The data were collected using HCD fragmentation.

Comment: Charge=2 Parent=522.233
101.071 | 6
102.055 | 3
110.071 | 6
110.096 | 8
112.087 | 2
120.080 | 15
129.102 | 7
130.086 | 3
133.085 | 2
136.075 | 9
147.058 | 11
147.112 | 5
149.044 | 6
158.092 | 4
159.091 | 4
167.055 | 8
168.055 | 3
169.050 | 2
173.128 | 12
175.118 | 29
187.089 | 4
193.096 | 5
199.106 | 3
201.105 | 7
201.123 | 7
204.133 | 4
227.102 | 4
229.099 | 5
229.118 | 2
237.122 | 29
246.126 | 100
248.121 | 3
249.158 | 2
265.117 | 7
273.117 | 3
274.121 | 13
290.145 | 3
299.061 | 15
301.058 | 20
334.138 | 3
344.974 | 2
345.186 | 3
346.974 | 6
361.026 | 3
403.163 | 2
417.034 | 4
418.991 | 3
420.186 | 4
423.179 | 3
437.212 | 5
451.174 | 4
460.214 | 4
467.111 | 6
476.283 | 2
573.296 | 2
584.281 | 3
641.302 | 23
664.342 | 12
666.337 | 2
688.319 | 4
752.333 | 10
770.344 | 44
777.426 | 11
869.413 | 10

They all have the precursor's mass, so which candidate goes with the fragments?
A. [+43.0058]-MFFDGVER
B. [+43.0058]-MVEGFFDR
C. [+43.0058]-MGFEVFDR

Answer B: [+43.0058]-MVEGFFDR.

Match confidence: secure
Fragment matches:
ion	m/z
imm E	102.055
imm R-NH3	112.087
imm F	120.080
a1	147.058
y1-NH3	158.092
y1	175.118
VE-CO internal	201.123
VE internal	229.118
a2	246.126
y2-NH3	273.117
b2	274.121
y2	290.145
EGF internal	334.138
b3	403.163
y3-NH3	420.186
y3	437.212
y4	584.281
y5	641.302
y6-H2O	752.333
y6	770.344
y7	869.413